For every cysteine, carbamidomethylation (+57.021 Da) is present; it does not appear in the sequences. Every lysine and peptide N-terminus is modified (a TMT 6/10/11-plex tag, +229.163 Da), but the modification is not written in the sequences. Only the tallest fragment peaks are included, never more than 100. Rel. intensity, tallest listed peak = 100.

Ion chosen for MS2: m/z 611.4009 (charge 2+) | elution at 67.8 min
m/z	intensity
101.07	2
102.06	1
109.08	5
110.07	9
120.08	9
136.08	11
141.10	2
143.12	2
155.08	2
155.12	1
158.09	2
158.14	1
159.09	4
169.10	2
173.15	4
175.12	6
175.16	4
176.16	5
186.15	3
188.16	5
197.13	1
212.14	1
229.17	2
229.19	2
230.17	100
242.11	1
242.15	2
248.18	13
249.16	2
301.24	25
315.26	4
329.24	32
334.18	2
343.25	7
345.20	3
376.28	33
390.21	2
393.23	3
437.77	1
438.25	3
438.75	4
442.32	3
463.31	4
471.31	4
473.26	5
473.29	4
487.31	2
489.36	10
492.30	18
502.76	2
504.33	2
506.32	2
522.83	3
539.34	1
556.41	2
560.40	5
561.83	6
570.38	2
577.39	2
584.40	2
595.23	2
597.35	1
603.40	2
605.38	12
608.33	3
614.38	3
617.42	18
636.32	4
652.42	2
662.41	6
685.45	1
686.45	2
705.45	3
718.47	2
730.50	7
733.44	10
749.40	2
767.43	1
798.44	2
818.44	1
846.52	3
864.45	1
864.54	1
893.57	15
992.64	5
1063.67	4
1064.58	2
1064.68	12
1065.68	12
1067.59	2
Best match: VYLGALK [99%]
Modified residues: only the fixed ones; Theoretical neutral mass: 1220.7898 Da; Precursor error: -2.1 ppm; Share of listed intensity explained: 58%; Bond coverage: 6 of 6; Precursor neutral mass: 1220.787 Da; Residues whose order the peaks leave open: none
Ions assigned:
* 136.08 = imm Y
* 230.17 = intact tag
* 242.15 = internal LGA
* 301.24 = a1
* 329.24 = b1
* 334.18 = internal YLG
* 376.28 = y1
* 489.36 = y2
* 492.30 = b2
* 560.40 = y3
* 577.39 = a3
* 605.38 = b3
* 617.42 = y4
* 662.41 = b4
* 705.45 = a5
* 730.50 = y5
* 733.44 = b5
* 846.52 = b6
* 893.57 = y6

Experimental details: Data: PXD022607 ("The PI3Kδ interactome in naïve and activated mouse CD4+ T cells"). Origin (species): Mus musculus. Conditions of this sample: material: CD4+ T cell blasts; extract: streptavidin affinity purification; mixed: p110δ-AviTag vs control pull-down, unstimulated vs TCR-stimulated. Proteins were proteolysed with trypsin. Fragment spectra were generated by HCD and measured on Q Exactive Plus.